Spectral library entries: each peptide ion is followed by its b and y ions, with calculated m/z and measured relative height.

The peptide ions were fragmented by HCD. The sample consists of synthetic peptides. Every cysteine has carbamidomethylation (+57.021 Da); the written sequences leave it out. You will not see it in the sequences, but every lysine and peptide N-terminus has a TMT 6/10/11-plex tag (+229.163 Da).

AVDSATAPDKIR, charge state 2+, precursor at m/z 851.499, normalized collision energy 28
175.119 [0.27] [y(1)] 288.203 [0.04] [y(2)] 301.207 [0.58] [b(1)]
400.276 [0.27] [b(2)] 464.793 [0.02] [y(6)(2+)] 515.303 [1.00] [b(3)]
594.351 [0.29] [y(9)(2+)] 602.335 [0.17] [b(4)] 645.461 [0.73] [y(3)]
651.864 [0.04] [y(10)(2+)] 673.372 [0.17] [b(5)] 701.399 [0.05] [y(11)(2+)]
707.901 [0.08] [b(10)(2+)] 760.488 [0.03] [y(4)] 764.443 [0.11] [b(11)(2+)]
774.419 [0.23] [b(6)] 845.457 [0.21] [b(7)] 857.541 [0.26] [y(5)]
928.578 [0.17] [y(6)] 1029.625 [0.18] [y(7)] 1057.536 [0.34] [b(9)]
1100.662 [0.17] [y(8)] 1187.695 [0.89] [y(9)] 1302.721 [0.36] [y(10)]
1401.790 [0.29] [y(11)] 1414.794 [0.06] [b(10)]

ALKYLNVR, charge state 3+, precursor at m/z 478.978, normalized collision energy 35
175.119 [0.49] [y(1)] 274.187 [0.04] [y(2)] 301.207 [0.08] [b(1)]
386.278 [0.26] [b(3)(2+)] 388.230 [0.03] [y(3)] 414.291 [0.04] [b(2)]
467.810 [0.45] [b(4)(2+)] 501.314 [0.03] [y(4)] 511.321 [0.06] [y(6)(2+)]
524.352 [0.38] [b(5)(2+)] 567.863 [0.19] [y(7)(2+)] 581.373 [1.00] [b(6)(2+)]
630.908 [0.25] [b(7)(2+)] 664.378 [0.06] [y(5)]

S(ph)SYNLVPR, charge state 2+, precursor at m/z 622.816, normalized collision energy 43
175.119 [0.64] [y(1)] 272.172 [1.00] [y(2)] 371.240 [0.16] [y(3)]
397.169 [0.11] [b(1)] 484.201 [0.03] [b(2)] 484.324 [0.14] [y(4)]
598.367 [0.13] [y(5)] 647.264 [0.07] [b(3)] 761.307 [0.29] [b(4)]
761.430 [0.06] [y(6)] 848.462 [0.14] [y(7)] 874.391 [0.05] [b(5)]